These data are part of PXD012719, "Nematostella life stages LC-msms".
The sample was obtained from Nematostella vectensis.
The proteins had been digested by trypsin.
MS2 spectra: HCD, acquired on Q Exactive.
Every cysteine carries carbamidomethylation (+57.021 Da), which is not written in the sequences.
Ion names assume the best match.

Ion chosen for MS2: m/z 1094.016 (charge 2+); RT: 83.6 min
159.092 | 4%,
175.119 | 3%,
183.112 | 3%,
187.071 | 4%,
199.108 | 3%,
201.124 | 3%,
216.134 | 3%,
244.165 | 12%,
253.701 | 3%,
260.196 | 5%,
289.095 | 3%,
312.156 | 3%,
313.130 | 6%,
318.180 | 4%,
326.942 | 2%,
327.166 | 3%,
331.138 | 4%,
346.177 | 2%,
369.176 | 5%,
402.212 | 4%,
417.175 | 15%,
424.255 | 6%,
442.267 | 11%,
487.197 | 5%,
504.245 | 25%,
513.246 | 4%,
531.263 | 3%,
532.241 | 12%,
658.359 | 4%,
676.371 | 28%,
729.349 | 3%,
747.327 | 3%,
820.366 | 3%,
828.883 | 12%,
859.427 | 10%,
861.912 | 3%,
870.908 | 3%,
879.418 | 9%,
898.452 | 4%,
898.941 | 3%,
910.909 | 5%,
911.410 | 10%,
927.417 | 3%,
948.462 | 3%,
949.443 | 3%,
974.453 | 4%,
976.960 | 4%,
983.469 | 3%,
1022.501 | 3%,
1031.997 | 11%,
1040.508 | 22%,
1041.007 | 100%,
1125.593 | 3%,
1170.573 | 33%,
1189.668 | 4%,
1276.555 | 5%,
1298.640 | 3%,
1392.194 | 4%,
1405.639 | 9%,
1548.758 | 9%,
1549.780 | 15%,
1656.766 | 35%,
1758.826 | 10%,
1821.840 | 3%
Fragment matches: y2 +PK (244.165); y4 +PT (442.267); y8 (859.427); y9 +D (974.453); y11 +PV (1170.573); y12 +Q (1298.640); y15 +PTC (1656.766); y15 2+ (828.883); y16 2+ +T (879.418); b3 +WSG (331.138); b5 +VT (531.263); b7 +PT (729.349); y4-H2O (424.255); y15-NH3 2+ (820.366); y16-NH3 2+ (870.908); y18-H2O 2+ (948.462); b3-H2O (313.130); b5-H2O (513.246); int(PVD) (312.156); int(PTCQ) (487.197); W immonium (159.092)
Best candidate: WSGVTPTCQPVDCGSLPTPK (confidence 0.99)
Modified residues: only the fixed ones | Calculated mass: 2186.0136 Da | Backbone bonds with an ion: 10 of 19 | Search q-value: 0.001 | From protein: Sushi domain-containing protein (NEMVEDRAFT_v1g98279, A7RZ29) | Precursor neutral mass: 2186.017 Da